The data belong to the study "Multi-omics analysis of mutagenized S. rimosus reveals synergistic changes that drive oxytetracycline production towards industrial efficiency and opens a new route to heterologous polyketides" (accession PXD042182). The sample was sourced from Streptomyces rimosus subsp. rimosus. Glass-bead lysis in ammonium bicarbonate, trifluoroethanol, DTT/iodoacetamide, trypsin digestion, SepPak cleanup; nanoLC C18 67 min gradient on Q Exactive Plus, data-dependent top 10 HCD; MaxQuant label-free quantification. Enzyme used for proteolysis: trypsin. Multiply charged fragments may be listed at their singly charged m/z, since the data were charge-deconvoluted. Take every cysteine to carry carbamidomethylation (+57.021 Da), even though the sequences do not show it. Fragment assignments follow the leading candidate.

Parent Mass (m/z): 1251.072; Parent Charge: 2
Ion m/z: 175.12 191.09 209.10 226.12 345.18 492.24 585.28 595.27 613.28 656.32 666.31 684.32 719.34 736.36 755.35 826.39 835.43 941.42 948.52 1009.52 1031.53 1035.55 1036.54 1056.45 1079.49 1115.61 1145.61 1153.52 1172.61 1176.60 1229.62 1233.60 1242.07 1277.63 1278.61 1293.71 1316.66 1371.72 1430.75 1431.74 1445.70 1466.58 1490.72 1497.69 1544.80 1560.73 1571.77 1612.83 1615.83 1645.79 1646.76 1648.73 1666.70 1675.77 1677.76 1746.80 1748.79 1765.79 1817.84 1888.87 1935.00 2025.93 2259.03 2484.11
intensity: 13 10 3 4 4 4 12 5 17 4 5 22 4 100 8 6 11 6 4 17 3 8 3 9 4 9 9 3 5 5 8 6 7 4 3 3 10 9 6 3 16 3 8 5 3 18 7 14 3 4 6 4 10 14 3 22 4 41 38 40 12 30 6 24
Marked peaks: 175.12 is y1+ +R, 492.24 is y4+ +STE, 736.36 is y6+ +PF, 835.43 is y7+ +V, 948.52 is y8+ +L, 1035.55 is y9+ +S, 1172.61 is y10+ +H, 1229.62 is y11+ +G, 1316.66 is y12+ +S, 1445.70 is y13+ +E, 1560.73 is y14+ +D, 1675.77 is y15+ +D, 1746.80 is y16+ +A, 1817.84 is y17+ +A, 1888.87 is y18+ +A, 2025.93 is y19+ +H, 345.18 is b4+, 613.28 is b6+ +MH, 684.32 is b7+ +A, 755.35 is b8+ +A, 826.39 is b9+ +A, 941.42 is b10+ +D, 1056.45 is b11+ +D, 1466.58 is b15+, 1666.70 is b17+ +SL, 1765.79 is b18+ +V, 719.34 is y6-NH3+, 226.12 is b3-H2O+, 595.27 is b6-H2O+, 666.31 is b7-H2O+, 1648.73 is b17-H2O+, 585.28 is a6+, 656.32 is a7+, 1242.07 is precursor-H2O++, 209.10 is int(HA)
Candidate: ATATMHAAADDESGHSLVPFSTER (almost certain)
Intensity explained: 72% | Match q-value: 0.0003 | Source protein: DUF2252 domain-containing protein (SRIMR7_30725, A0ABY3Z9F6) | Position in protein: 377-400 | Protein's organism: Streptomyces rimosus | Precursor neutral mass: 2500.129 Da